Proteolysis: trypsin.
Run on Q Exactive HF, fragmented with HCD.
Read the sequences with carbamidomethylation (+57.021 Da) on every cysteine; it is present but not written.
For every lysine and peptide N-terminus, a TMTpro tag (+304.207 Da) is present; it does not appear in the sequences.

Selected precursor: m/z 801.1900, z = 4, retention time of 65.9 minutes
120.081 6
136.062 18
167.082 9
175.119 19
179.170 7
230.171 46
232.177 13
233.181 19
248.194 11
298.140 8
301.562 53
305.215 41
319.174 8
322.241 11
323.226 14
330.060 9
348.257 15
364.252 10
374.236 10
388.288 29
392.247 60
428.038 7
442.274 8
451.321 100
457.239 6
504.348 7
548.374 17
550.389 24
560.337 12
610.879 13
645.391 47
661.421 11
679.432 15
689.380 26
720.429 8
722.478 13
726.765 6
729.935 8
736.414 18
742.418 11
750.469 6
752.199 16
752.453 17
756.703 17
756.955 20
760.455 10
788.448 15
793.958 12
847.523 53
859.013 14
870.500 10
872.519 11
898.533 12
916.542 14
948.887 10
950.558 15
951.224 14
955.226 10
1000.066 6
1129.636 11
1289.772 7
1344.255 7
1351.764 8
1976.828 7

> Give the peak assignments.
int PAE 298.140, intact tag 305.215, a(1) 364.252, b(1) 392.247, y(1) 451.321, int AK 504.348, y(2) 550.389, b(3) 560.337, b(6)++ 610.879, b(7)-H3PO4++ 645.391, y(3)-H2O 661.421, y(3) 679.432, b(4) 689.380, y(4) 750.469, a(5) 760.455, b(5) 788.448, b(10)-H3PO4++ 793.958, y(5) 847.523, y(11)-H3PO4++ 859.013, y(6)-H3PO4 916.542, b(7)-H3PO4 1289.772

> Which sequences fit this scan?
* SPAEVKS(+79.97)PAEAKS(+79.97)PAEVK, probability 99%

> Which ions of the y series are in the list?
y1, y2, y3, y4 and y5.

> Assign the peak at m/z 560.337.
The ion b(3) gives the peak at m/z 560.337; it corresponds to the first 3 residues (SPA), charge 1+.

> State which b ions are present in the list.
b1, b3, b4, b5 and b6.

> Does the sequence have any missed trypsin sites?
It contains 2, located after K6 and K12.